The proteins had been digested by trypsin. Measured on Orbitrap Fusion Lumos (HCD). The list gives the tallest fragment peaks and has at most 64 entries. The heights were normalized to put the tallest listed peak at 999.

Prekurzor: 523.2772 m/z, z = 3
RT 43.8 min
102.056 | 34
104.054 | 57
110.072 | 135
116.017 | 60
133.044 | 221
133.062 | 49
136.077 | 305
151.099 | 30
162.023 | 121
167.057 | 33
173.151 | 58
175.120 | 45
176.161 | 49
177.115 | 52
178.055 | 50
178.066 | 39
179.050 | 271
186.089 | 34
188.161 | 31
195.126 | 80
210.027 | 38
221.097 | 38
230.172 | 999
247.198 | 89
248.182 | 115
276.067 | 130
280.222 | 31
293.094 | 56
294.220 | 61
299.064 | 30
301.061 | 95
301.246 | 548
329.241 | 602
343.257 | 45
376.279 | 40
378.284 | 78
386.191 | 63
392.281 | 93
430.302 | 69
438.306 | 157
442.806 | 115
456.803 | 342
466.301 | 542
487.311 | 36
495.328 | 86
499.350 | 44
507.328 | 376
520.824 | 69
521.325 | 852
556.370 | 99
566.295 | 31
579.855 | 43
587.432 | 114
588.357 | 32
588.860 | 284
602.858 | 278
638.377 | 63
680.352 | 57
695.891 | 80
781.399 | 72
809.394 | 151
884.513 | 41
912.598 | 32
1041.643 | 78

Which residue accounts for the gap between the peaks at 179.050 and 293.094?
For a gap of 114.044, the match is asparagine (N), with residue mass 114.043.

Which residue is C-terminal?
Cysteine (C).

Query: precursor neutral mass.
1566.810 Da [(m/z − 1.00728) × 3].

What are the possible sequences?
[TMT6plex]-K[TMT6plex]PVEEYANC[Carbamidomethyl]
Confidence: very strong, 99%

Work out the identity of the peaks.
179.05  y1
293.09  y2
587.43  b1
294.22  b1^2+
392.28  b3^2+
912.60  b4
456.80  b4^2+
1041.64  b5
521.33  b5^2+
602.86  b6^2+
638.38  b7^2+
276.07  y2-NH3
102.06  imm. E
133.04  imm. C(cam)
136.08  imm. Y
230.17  cleaved tag

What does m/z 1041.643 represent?
The m/z 1041.643 peak is b5, meaning the first 5 residues (KPVEE), charge 1+.

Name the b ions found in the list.
b1, b3, b4, b5, b6 and b7.

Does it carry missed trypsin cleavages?
The peptide contains none.

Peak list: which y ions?
y1 and y2.